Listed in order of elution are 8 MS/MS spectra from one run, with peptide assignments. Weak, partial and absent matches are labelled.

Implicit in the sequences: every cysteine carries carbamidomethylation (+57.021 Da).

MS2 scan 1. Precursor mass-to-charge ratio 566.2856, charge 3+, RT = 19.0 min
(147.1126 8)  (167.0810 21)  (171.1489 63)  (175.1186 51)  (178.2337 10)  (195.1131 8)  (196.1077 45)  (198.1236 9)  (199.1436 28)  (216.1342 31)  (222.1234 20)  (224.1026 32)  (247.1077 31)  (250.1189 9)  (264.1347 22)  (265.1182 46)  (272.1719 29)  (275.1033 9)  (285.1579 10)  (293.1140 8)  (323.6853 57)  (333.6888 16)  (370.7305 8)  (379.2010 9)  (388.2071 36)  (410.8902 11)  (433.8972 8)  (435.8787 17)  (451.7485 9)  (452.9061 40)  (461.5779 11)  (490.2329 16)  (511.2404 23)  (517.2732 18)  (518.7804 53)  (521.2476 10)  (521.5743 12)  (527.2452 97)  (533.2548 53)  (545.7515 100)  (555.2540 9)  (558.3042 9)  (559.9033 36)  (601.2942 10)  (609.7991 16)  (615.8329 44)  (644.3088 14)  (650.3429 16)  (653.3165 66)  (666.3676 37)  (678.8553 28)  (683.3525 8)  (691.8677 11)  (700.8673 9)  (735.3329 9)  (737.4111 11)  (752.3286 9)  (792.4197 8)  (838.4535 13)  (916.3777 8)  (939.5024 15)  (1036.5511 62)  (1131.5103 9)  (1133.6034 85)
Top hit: VVTS(+79.97)PPPTTAPHKER
Chance of being right: 98%
Other contenders: none in contention
Mods: phosphorylation on S4 | Theoretical neutral mass: 1695.8345 Da | Source protein: Alpha-adducin (Add1, Q9QYC0) | Protein's organism: Mus musculus | Measured neutral mass: 1695.835 Da
Explained peaks: 175.1186 -> y_1 +R; 285.1579 -> y_4++ +HKE; 666.3676 -> y_5 +P; 333.6888 -> y_5++; 737.4111 -> y_6 +A; 838.4535 -> y_7 +T; 939.5024 -> y_8 +T; 1036.5511 -> y_9 +P; 518.7804 -> y_9++; 1133.6034 -> y_10 +P; 615.8329 -> y_11++ +P; 199.1436 -> b_2 +VV; 558.3042 -> y_10-H2O++; 650.3429 -> y_12-H3PO4++; 700.8673 -> y_13-H3PO4++; 171.1489 -> a_2

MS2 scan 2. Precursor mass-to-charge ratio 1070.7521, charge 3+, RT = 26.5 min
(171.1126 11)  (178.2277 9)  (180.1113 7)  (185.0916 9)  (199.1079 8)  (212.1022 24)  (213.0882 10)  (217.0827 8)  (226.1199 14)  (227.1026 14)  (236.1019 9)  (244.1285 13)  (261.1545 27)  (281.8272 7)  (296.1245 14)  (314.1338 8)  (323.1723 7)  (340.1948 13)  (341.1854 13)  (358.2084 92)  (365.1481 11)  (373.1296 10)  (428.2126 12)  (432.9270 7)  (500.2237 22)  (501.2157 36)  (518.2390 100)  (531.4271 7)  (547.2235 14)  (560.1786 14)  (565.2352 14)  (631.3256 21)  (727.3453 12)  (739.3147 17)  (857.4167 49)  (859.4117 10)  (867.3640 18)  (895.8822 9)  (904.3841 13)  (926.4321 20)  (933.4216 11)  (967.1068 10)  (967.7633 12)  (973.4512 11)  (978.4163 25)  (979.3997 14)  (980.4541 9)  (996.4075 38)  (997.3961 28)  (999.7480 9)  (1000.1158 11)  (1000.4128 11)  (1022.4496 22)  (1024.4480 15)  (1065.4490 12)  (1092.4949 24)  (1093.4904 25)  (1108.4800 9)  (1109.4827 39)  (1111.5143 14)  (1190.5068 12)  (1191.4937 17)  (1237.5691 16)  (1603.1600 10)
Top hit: TPDGGHSSQEIKSETS(+79.97)S(+79.97)NPSS(+79.97)PEICPNK
Chance of being right: 20%
Other contenders: TPDGGHSSQEIKSETSS(+79.97)NPS(+79.97)S(+79.97)PEICPNK (prob. 15%); TPDGGHSSQEIKSETS(+79.97)SNPS(+79.97)S(+79.97)PEICPNK (prob. 10%); TPDGGHSSQEIKS(+79.97)ETSS(+79.97)NPSS(+79.97)PEICPNK (prob. 10%); other (prob. 45%)
The site of the modification is ambiguous.
Measured neutral mass: 3209.234 Da
Explained peaks, taking the likeliest candidate: 261.1545 -> y_2 +NK; 358.2084 -> y_3 +P; 518.2390 -> y_4 +C; 631.3256 -> y_5 +I; 857.4167 -> y_7 +PE; 199.1079 -> b_2 +TP; 314.1338 -> b_3 +D; 565.2352 -> b_6 +GGH; 739.3147 -> b_8 +SS; 867.3640 -> b_9 +Q; 996.4075 -> b_10 +E; 1109.4827 -> b_11 +I; 1237.5691 -> b_12 +K; 727.3453 -> b_14++ +SE; 244.1285 -> y_2-NH3; 341.1854 -> y_3-NH3; 501.2157 -> y_4-NH3; 926.4321 -> y_8-H3PO4; 1190.5068 -> y_10-H2O; 1191.4937 -> y_10-NH3; 296.1245 -> b_3-H2O; 547.2235 -> b_6-H2O; 895.8822 -> b_17-H3PO4++; 171.1126 -> a_2; 185.0916 -> int PS; 212.1022 -> int NP; 213.0882 -> int PD; 217.0827 -> int SE; 227.1026 -> int PE

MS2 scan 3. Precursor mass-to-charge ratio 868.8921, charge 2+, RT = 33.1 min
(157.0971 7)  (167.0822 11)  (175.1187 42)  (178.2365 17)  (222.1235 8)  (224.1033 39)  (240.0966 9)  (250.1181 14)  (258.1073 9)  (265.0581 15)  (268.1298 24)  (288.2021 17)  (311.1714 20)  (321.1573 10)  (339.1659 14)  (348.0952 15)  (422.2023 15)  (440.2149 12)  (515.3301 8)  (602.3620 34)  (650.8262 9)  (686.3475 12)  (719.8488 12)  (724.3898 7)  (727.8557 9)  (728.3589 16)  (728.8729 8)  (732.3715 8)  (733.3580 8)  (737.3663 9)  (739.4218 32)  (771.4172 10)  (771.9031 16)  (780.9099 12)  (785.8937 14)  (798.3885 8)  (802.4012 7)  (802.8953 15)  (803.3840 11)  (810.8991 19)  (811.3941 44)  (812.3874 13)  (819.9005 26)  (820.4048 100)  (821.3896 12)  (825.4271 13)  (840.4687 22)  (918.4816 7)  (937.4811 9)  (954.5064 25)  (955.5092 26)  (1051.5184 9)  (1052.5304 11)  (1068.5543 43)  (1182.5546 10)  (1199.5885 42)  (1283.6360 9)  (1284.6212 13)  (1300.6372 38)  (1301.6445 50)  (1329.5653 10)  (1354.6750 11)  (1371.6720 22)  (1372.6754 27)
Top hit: S(+79.97)PTATMNNTHSNILR
Chance of being right: 95%
Other contenders: none in contention
Mods: phosphorylation on S1 | Theoretical neutral mass: 1735.7713 Da | Source protein: Glutamate receptor ionotropic, NMDA 2B (Grin2b, Q01097) | Protein's organism: Mus musculus | Measured neutral mass: 1735.770 Da
Explained peaks: 175.1187 -> y_1 +R; 288.2021 -> y_2 +L; 515.3301 -> y_4 +NI; 602.3620 -> y_5 +S; 739.4218 -> y_6 +H; 840.4687 -> y_7 +T; 954.5064 -> y_8 +N; 1068.5543 -> y_9 +N; 1199.5885 -> y_10 +M; 1300.6372 -> y_11 +T; 650.8262 -> y_11++; 1371.6720 -> y_12 +A; 686.3475 -> y_12++; 265.0581 -> b_2 +S(+79.97)P; 937.4811 -> y_8-NH3; 1051.5184 -> y_9-NH3; 1182.5546 -> y_10-NH3; 727.8557 -> y_13-H2O++; 728.3589 -> y_13-NH3++; 167.0822 -> b_2-H3PO4; 268.1298 -> b_3-H3PO4; 348.0952 -> b_3-H2O; 339.1659 -> b_4-H3PO4; 440.2149 -> b_5-H3PO4; 819.9005 -> p-H3PO4++; 955.5092 -> y_8 iso1; 1052.5304 -> y_9-NH3 iso1; 1301.6445 -> y_11 iso1; 1372.6754 -> y_12 iso1

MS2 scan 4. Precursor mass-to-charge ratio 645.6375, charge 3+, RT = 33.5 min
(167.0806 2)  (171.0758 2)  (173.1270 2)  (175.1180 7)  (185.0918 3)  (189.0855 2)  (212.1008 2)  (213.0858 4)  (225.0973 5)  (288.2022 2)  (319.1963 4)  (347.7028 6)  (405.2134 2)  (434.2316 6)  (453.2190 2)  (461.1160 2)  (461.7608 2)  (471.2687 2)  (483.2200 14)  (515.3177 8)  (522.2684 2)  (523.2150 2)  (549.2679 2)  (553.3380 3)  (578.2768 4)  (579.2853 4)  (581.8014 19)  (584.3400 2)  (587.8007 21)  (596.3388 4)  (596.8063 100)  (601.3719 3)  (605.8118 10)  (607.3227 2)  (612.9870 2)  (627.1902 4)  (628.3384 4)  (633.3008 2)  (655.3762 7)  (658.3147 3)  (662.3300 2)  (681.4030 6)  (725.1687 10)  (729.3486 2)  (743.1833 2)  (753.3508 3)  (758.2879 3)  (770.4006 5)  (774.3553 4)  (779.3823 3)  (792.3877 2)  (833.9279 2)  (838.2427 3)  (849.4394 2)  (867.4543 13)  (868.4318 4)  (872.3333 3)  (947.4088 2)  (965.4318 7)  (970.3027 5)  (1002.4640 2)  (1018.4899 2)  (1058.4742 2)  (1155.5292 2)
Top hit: RTLS(+79.97)LQPGGGGTAGEEAPR selected as M+1
Chance of being right: 40%
Other contenders: RT(+79.97)LSLQPGGGGTAGEEAPR selected as M+1 (prob. 15%); other (prob. 45%)
The site of the modification is ambiguous.
Measured neutral mass: 1933.891 Da (M+1 peak)
Explained peaks, taking the likeliest candidate: 175.1180 -> y_1 +R; 658.3147 -> y_6; 729.3486 -> y_7 +A; 1058.4742 -> y_12; 1155.5292 -> y_13 +P; 578.2768 -> y_13++; 779.3823 -> b_6; 553.3380 -> b_5-H3PO4; 633.3008 -> b_5-H2O; 681.4030 -> b_6-H3PO4

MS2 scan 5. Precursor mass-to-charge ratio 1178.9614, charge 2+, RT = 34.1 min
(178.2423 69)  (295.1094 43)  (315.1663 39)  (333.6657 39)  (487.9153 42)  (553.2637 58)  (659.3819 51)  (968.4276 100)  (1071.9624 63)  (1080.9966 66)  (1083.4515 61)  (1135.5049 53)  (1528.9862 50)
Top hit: NSIQNQES(+79.97)YEDGPCTMTSSK selected as M+1
Chance of being right: 30%
Other contenders: NSIQNQESY(+79.97)EDGPCTMTSSK selected as M+1 (prob. 25%); other (prob. 45%)
The site of the modification is ambiguous.
Measured neutral mass: 2355.908 Da (M+1 peak)
Explained peaks, taking the likeliest candidate: 553.2637 -> y_5; 968.4276 -> y_9; 1083.4515 -> y_10 +D; 315.1663 -> b_3 +NSI

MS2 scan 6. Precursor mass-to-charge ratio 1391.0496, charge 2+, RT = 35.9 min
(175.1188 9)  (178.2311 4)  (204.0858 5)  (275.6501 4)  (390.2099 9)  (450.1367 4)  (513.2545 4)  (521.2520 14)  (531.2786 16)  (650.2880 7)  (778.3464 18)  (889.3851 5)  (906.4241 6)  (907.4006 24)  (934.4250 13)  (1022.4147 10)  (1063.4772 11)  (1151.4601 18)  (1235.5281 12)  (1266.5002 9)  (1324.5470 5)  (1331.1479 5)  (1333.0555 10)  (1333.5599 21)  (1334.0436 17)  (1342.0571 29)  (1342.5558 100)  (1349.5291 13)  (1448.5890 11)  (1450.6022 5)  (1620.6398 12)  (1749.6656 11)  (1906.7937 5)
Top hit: KLSSNCSGVEGDVT(+79.97)DEDEGAEMSQR selected as M+1
Chance of being right: 99%
Other contenders: none in contention
Mods: phosphorylation on T14 | Theoretical neutral mass: 2779.0950 Da | Source protein: Inactive phospholipase C-like protein 2 (Plcl2, Q8K394) | Protein's organism: Mus musculus | Measured neutral mass: 2780.085 Da (M+1 peak)
Explained peaks: 175.1188 -> y_1 +R; 390.2099 -> y_3 +SQ; 521.2520 -> y_4 +M; 650.2880 -> y_5 +E; 778.3464 -> y_7 +GA; 907.4006 -> y_8 +E; 1022.4147 -> y_9 +D; 1151.4601 -> y_10 +E; 1266.5002 -> y_11 +D; 889.3851 -> y_8-H2O; 1349.5291 -> y_12-H3PO4; 1448.5890 -> y_13-H3PO4; 1620.6398 -> y_15-H3PO4; 1749.6656 -> y_16-H3PO4

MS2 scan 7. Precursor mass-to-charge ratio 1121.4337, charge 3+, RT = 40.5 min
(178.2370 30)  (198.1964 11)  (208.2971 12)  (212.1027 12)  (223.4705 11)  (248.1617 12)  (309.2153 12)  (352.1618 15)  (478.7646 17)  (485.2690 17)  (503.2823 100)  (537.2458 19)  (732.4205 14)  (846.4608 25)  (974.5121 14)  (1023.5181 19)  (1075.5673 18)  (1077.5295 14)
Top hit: GTGPGGQLQDLDCS(+79.97)S(+79.97)S(+79.97)DDEGATQNTKPSATK
Chance of being right: 15%
Other contenders: GT(+79.97)GPGGQLQDLDCSS(+79.97)S(+79.97)DDEGATQNTKPSATK (prob. 15%); GT(+79.97)GPGGQLQDLDCS(+79.97)SS(+79.97)DDEGATQNTKPSATK (prob. 10%); GT(+79.97)GPGGQLQDLDCS(+79.97)S(+79.97)SDDEGATQNTKPSATK (prob. 10%); other (prob. 50%)
The site of the modification is ambiguous.
Measured neutral mass: 3361.279 Da
Explained peaks, taking the likeliest candidate: 248.1617 -> y_2 +TK; 503.2823 -> y_5 +PSA; 732.4205 -> y_7 +TK; 846.4608 -> y_8 +N; 974.5121 -> y_9 +Q; 1075.5673 -> y_10 +T; 485.2690 -> y_5-H2O; 478.7646 -> y_9-H2O++; 352.1618 -> b_5-H2O; 537.2458 -> b_7-H2O; 212.1027 -> int GPG

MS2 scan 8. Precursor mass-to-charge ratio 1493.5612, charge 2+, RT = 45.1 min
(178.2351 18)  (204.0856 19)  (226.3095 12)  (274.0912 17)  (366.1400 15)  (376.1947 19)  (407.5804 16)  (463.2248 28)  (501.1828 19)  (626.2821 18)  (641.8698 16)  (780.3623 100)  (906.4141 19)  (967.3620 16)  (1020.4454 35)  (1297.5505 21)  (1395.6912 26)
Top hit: GGGGYGGSGDGYNGFGNDGGYGGGS(+79.97)PGYSGGSR selected as M+2
Chance of being right: 60%
Other contenders: other (prob. 40%)
Measured neutral mass: 2985.108 Da (M+2 peak)
Explained peaks: 376.1947 -> y_4; 463.2248 -> y_5 +S; 626.2821 -> y_6 +Y; 780.3623 -> y_8 +PG; 906.4141 -> y_10-H3PO4; 1020.4454 -> y_12-H3PO4; 1297.5505 -> y_15-H3PO4; 967.3620 -> b_12-H2O

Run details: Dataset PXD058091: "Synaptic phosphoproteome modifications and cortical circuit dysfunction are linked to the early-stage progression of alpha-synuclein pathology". Sample organism: Mus musculus. Sample details: strain: C57; material: sensorimotor cortex homogenate; treatment: alpha-synuclein preformed fibrils; time: 3 months post-injection; extract: phosphopeptide enrichment (PolyMAC). Peptides were generated by digestion with trypsin. Spectra were recorded on Orbitrap Fusion Lumos using HCD fragmentation.